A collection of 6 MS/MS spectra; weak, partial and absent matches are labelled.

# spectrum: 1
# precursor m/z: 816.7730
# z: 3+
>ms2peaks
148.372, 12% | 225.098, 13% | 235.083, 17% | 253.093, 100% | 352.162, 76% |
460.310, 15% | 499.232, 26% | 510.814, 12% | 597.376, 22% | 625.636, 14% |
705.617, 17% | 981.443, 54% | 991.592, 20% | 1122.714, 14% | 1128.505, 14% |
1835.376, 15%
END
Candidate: DHVFPVNDGFQALQGIIHSILK
Assignment confidence: 90%
Molecular formula: C113H174N30O31 | Taxon: Homo sapiens
Fragment annotation:
- y4, 460.310
- y5, 597.376
- b2, 253.093
- b3, 352.162
- b4, 499.232
- b9, 981.443
- b10, 1128.505
- y9-NH3, 991.592
- b2-H2O, 235.083
- a2, 225.098

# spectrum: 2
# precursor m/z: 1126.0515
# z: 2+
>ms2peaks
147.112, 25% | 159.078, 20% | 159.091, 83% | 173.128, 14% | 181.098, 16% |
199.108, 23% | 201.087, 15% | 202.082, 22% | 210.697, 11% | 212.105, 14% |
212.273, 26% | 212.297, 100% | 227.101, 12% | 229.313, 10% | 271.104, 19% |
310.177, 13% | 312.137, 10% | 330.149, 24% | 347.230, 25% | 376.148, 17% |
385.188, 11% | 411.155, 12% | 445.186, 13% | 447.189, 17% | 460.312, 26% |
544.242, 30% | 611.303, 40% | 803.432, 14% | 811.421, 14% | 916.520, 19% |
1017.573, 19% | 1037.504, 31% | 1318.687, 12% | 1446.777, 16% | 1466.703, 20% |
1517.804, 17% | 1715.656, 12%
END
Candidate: SASSNSAEAGGDTVTLDDILSLK
Assignment confidence: 90%
Molecular formula: C92H155N25O40 | Taxon: Homo sapiens
Fragment annotation:
- y1, 147.112
- y3, 347.230
- y4, 460.312
- y8, 916.520
- y9, 1017.573
- y14, 1446.777
- y15, 1517.804
- b2, 159.078
- b5, 447.189
- int. SSNS, 376.148

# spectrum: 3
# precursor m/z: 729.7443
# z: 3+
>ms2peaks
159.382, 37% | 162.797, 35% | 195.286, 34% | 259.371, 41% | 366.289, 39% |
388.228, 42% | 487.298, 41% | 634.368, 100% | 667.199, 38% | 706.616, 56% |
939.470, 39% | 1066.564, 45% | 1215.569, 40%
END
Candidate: DSLGPLLLQALDGFLFVVNR
Assignment confidence: 60%
Fragment annotation:
- y3, 388.228
- y4, 487.298
- y5, 634.368
- y9, 1066.564

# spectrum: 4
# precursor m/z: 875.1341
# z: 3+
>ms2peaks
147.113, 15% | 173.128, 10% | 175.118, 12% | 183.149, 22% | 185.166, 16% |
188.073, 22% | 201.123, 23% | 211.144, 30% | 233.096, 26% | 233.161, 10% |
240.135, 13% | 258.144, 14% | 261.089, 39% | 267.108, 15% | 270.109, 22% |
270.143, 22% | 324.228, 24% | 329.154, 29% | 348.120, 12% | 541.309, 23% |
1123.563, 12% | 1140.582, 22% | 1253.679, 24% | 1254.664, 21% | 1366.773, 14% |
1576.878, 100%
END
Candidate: MESSLVASELPLLIEDLLEHEKK
Assignment confidence: 90%
Molecular formula: C116H195N27O39S | Taxon: Homo sapiens
Fragment annotation:
- y1, 147.113
- y4, 541.309
- y9, 1140.582
- y10, 1253.679
- y11, 1366.773
- y13, 1576.878
- b2, 261.089
- b3, 348.120
- y9-NH3, 1123.563
- a2, 233.096
- int. SL-CO, 173.128
- int. LP-CO, 183.149
- int. SL, 201.123
- int. LP, 211.144
- int. EK-H2O, 240.135
- int. EK, 258.144
- int. EH, 267.108
- int. LPL, 324.228

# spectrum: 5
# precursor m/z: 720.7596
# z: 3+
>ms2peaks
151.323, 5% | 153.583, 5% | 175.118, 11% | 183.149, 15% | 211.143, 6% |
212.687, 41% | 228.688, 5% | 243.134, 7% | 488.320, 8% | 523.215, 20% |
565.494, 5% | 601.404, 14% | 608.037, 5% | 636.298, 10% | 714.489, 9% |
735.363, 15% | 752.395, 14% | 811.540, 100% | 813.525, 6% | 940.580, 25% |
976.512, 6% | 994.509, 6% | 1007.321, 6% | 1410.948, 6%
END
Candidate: QPENALVLELLEPLLSIIR
Assignment confidence: 90%
Molecular formula: C99H170N24O29 | Taxon: Homo sapiens
Fragment annotation:
- y1, 175.118
- y4, 488.320
- y5, 601.404
- y6, 714.489
- y7, 811.540
- y8, 940.580
- b7, 752.395
- b5-NH3, 523.215
- b6-NH3, 636.298
- b7-NH3, 735.363
- b9-H2O, 976.512
- int. PL-CO, 183.149
- int. PL, 211.143
- int. LE, 243.134

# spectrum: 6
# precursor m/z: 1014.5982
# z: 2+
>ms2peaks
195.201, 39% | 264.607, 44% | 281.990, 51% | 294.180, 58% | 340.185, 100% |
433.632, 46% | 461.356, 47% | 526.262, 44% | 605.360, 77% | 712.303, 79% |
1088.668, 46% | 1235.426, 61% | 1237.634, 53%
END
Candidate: LPELWALLNFLLPTIFK
Assignment confidence: 60%
Fragment annotation:
- y2, 294.180
- y5, 605.360
- b3, 340.185

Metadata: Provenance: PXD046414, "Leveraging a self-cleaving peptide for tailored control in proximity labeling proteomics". Taxonomy: Homo sapiens. Protein digestion was performed with trypsin. The data come from Q Exactive HF. Charge deconvolution was applied to those fragments whose charge was readable.